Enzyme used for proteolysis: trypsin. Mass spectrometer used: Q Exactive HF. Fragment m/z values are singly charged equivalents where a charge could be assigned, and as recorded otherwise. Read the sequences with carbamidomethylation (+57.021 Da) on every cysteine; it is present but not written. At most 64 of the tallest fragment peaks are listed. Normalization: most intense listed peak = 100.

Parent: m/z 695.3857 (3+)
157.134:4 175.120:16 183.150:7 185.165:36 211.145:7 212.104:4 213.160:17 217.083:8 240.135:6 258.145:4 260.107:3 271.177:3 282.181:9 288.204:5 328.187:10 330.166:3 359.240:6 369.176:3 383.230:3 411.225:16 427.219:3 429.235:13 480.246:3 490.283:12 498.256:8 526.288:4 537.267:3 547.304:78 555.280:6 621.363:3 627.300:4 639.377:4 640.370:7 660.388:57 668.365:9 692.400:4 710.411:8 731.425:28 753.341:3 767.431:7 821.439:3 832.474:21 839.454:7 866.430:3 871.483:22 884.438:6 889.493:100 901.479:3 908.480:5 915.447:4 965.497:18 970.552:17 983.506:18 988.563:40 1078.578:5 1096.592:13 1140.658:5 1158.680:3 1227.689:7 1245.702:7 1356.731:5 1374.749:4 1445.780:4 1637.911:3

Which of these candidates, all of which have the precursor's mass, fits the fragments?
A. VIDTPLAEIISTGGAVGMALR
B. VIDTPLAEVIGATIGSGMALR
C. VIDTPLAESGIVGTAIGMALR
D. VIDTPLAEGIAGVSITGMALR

Option C: VIDTPLAESGIVGTAIGMALR.

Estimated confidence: 99%
Ions assigned: 175.120 is y1, 288.204 is y2, 359.240 is y3, 490.283 is y4, 547.304 is y5, 660.388 is y6, 731.425 is y7, 832.474 is y8, 889.493 is y9, 988.563 is y10, 1158.680 is y12, 1245.702 is y13, 1374.749 is y14, 1445.780 is y15, 213.160 is b2, 328.187 is b3, 429.235 is b4, 526.288 is b5, 639.377 is b6, 710.411 is b7, 839.454 is b8, 983.506 is b10, 1096.592 is b11, 271.177 is y2-NH3, 871.483 is y9-H2O, 970.552 is y10-H2O, 1140.658 is y12-H2O, 1227.689 is y13-H2O, 1356.731 is y14-H2O, 1637.911 is y17-H2O, 411.225 is b4-H2O, 621.363 is b6-H2O, 692.400 is b7-H2O, 821.439 is b8-H2O, 908.480 is b9-H2O, 965.497 is b10-H2O, 1078.578 is b11-H2O, 185.165 is a2, 183.150 is internal PL-CO, 211.145 is internal PL, 217.083 is internal DT, 240.135 is internal SGI-H2O, 258.145 is internal SGI, 260.107 is internal GMA, 282.181 is internal PLA, 330.166 is internal IDT, 383.230 is internal TPLA, 427.219 is internal IDTP, 498.256 is internal PLAES, 555.280 is internal PLAESG